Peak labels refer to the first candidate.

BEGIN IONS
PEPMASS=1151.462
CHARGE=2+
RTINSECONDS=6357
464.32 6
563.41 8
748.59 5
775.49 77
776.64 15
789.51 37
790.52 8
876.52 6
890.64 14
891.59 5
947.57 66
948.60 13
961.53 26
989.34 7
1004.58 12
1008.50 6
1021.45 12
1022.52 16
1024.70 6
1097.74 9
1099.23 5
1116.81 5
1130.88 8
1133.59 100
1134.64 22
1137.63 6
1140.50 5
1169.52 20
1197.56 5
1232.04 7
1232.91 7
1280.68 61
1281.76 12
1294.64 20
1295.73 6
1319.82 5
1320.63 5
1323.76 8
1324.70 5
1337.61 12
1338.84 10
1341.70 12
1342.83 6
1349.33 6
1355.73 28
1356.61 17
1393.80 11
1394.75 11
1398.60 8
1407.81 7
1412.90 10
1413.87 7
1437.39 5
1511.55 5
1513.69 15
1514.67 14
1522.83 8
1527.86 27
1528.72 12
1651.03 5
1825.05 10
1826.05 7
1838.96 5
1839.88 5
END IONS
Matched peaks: 464.32 y3 +EC[+57.0215]R, 563.41 y4 +V, 775.49 y6 +PD, 890.64 y7 +D, 947.57 y8 +G, 1133.59 y9 +W, 1280.68 y10 +F, 1393.80 y11 +L, 1522.83 y12 +E, 1825.05 y14 +C[+71.0371]Q, 1022.52 b8, 1169.52 b9 +F, 1355.73 b10 +W, 1527.86 b12 +GD, 1838.96 b15 +PDV, 1004.58 b8-H2O, 1337.61 b10-H2O, 1394.75 b11-H2O, 776.64 y6 iso1, 891.59 y7 iso1, 948.60 y8 iso1, 1134.64 y9 iso1, 1281.76 y10 iso1, 1356.61 b10 iso1, 1528.72 b12 iso1, 1826.05 y14 iso1, 1839.88 b15 iso1
Hits:
* TC[+57.0215]SEC[+71.0371]QELFWGDPDVEC[+57.0215]R - 85%
Chemical formula: C95H140N26O35S3 | Calculated mass: 2300.9137 Da | Share of listed intensity explained: 65% | Protein: Laminin subunit beta-1 (LAMB1, P07942) | Position in protein: 1113-1130 | Taxon: Homo sapiens | Measured neutral mass: 2300.909 Da | Order not shown by the fragments: T1-E4, C5-Q6, P13-D14, E16-R18

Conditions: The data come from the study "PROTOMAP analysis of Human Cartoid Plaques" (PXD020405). Organism: Homo sapiens. Conditions of this sample: material: carotid atherosclerotic plaque tissue; clinical group: carotid atherosclerosis; method: SDS-PAGE in-gel tryptic digest, label-free LC-MS/MS; fraction: gel band 1. Proteolysis was carried out with trypsin. Peptide fragmentation: CID. Fragment tolerance: 0.5 m/z.